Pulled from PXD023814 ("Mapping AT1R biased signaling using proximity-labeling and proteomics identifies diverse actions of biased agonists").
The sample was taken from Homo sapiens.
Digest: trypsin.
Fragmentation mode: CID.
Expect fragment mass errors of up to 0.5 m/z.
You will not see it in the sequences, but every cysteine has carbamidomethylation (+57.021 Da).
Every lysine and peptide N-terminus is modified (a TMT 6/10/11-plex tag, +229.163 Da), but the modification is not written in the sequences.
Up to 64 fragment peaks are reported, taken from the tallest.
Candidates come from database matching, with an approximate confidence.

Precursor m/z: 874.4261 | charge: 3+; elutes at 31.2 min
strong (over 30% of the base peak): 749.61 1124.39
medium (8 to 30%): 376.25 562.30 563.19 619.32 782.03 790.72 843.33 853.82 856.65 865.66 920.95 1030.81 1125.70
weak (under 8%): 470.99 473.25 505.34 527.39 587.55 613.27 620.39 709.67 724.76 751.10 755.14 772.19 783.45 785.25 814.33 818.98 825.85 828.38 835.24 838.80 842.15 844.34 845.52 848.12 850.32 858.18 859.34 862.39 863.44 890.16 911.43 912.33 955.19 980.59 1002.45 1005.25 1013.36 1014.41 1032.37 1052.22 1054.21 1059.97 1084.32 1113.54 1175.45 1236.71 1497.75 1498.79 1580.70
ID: AFTEANDGSLCLAMEYGGEK
Posterior probability: 90%
Modifications: only the fixed ones
Monoisotopic mass: 2620.2555 Da
From protein: Lymphokine-activated killer T-cell-originated protein kinase (PBK, Q96KB5)
Protein positions: 102-121
Species: Homo sapiens
Measured neutral mass: 2620.256 Da
Residues whose order the peaks leave open: A1-N6, D7-L12, E15-Y16
Ion assignments: y1 376.25, y2 505.34, y3 562.30, y4 619.32, y4 M+1 620.39, b13^2+ 790.72, b6 863.44, y6 911.43, y6 M+1 912.33, b17^2+ 1030.81, y8 1113.54